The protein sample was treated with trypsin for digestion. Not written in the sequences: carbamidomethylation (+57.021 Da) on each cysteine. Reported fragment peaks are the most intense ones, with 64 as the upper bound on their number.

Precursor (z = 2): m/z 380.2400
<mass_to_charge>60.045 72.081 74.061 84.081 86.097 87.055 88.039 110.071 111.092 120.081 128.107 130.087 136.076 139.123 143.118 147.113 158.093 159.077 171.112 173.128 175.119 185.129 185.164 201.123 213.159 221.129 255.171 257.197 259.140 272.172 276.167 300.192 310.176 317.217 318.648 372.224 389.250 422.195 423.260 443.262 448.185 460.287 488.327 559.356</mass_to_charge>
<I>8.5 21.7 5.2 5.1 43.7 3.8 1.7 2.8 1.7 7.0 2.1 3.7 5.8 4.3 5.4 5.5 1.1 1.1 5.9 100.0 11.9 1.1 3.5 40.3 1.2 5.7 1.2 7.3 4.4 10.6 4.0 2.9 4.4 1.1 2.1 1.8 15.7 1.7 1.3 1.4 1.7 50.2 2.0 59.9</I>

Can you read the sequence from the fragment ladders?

Precursor at m/z 380.2400 and 2+, hence neutral mass 758.465 Da.

The y ladder begins at 19.018 (water plus a proton) and is read from the C-terminus:
y1 175.119: +156.101 = R
y2 276.167: +101.048 = T
y3 389.250: +113.083 = L/I
y4 460.287: +71.037 = A
y5 559.356: +99.069 = V
From the last y ion to the whole peptide (MH+): 200.12 = a gap that could be L/I + S, or T + V

b ions read from the N-terminal end; the starting point is a proton (1.007):
b2 201.123: +200.116 = a gap that could be L/I + S, or T + V
b3 300.192: +99.069 = V

These singly charged ions give only part of the sequence: [200.116]VALTR. L is written for L/I.

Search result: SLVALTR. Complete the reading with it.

SL accounts for the 200.116 gap (calc. 200.116).
The whole peptide comes to 758.465 Da, against 758.465 measured.

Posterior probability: 99%
Peak assignments:
60.05 → a_1
72.08 → Imm-V
74.06 → Imm-T
86.10 → Imm-L/I
143.12 → int(VA-CO)
158.09 → y_1-NH3
171.11 → int(VA)
173.13 → a_2
175.12 → y_1
185.13 → int(AL)
185.16 → int(LV-CO)
201.12 → b_2
213.16 → int(LV)
259.14 → y_2-NH3
276.17 → y_2
300.19 → b_3
372.22 → y_3-NH3
389.25 → y_3
443.26 → y_4-NH3
460.29 → y_4
559.36 → y_5